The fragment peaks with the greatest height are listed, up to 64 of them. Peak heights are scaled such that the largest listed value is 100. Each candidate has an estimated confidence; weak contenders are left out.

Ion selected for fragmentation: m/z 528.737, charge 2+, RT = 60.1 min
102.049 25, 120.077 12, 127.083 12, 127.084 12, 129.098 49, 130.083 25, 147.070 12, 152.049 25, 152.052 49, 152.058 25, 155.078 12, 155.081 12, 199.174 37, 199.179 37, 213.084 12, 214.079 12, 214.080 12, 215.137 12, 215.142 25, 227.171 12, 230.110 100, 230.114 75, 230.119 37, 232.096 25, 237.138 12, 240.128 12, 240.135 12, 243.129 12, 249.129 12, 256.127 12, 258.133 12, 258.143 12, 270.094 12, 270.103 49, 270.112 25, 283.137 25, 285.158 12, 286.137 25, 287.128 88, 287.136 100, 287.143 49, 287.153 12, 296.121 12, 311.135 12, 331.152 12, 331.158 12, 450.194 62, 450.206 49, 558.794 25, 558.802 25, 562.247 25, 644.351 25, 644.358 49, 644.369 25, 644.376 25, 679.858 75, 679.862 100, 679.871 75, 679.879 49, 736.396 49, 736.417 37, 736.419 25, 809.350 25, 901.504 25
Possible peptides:
- SSGVEFYGPN, 99%
Mods: none
Elemental formula: C47H65N11O17
Theoretical neutral mass: 1055.4560 Da
Explained intensity: 18%
Cleavages seen: 5 of 9
Measured neutral mass: 1055.459 Da
Cleavage: one end was not made by the enzyme
Order taken from the database: S1-G3, E5-F6, P9-N10
What each peak is:
mz,ion
230.114,y2
287.136,y3
450.194,y4
232.096,b3
331.158,b4
213.084,y2-NH3
270.112,y3-NH3
214.080,b3-H2O
809.350,b8-H2O

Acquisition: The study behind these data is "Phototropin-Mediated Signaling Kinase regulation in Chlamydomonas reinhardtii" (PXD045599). Species: Chlamydomonas reinhardtii. The protein sample was treated with trypsin for digestion. For these measurements the instrument was TripleTOF 5600.